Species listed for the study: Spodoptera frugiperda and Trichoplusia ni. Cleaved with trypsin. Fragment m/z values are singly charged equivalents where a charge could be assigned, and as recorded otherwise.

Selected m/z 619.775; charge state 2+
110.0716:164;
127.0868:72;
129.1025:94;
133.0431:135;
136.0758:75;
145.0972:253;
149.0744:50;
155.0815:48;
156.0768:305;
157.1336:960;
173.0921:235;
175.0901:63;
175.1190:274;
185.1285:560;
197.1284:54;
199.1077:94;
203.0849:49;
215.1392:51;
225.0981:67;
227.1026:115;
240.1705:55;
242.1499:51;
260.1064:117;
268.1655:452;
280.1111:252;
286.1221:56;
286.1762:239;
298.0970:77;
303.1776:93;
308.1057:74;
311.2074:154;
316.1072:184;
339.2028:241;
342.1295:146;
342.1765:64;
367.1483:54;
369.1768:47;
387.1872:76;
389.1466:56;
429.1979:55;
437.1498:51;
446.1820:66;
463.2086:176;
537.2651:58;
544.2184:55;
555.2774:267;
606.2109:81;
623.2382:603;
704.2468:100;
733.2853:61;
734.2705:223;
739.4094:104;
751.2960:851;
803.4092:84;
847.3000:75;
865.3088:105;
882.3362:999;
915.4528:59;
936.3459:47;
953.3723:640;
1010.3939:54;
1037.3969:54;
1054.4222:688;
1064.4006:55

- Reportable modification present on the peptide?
  The answer is yes: carbamidomethylation on C7 and carbamidomethylation on C8.

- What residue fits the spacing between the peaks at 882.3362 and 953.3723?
  Taking the difference yields 71.0361, in agreement with alanine (A), residue mass 71.0371.

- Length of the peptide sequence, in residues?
  It has 10 residues.

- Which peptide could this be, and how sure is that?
  ALTAMQC[Carbamidomethyl]C[Carbamidomethyl]QR
Reliability: 0.99

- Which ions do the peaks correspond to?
  immonium C(cam) at 133.04, int(TA-CO) at 145.10, int(TA-H2O) at 155.08, a2+ at 157.13, int(TA) at 173.09, int(AM-CO) at 175.09, y1+ at 175.12, b2+ at 185.13, int(LT-H2O) at 197.13, int(AM) at 203.08, int(LT) at 215.14, int(MQ) at 260.11, b3-H2O+ at 268.17, b3+ at 286.18, y2+ at 303.18, b4-H2O+ at 339.20, y3-NH3+ at 446.18, y3+ at 463.21, y4-NH3+ at 606.21, y4+ at 623.24, y5-NH3+ at 734.27, y5+ at 751.30, y6-NH3+ at 865.31, y6+ at 882.34, y7-NH3+ at 936.35, y7+ at 953.37, y8-NH3+ at 1037.40, y8+ at 1054.42

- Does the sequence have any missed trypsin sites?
  Count: 0.

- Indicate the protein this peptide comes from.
  Replication factor C subunit 4 (LOC118262316, A0A2H1VJU9, Spodoptera frugiperda), residues 234 to 243.

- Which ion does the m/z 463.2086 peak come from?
  m/z 463.2086 represents y3+, namely the last 3 residues (CQR), charge 1+.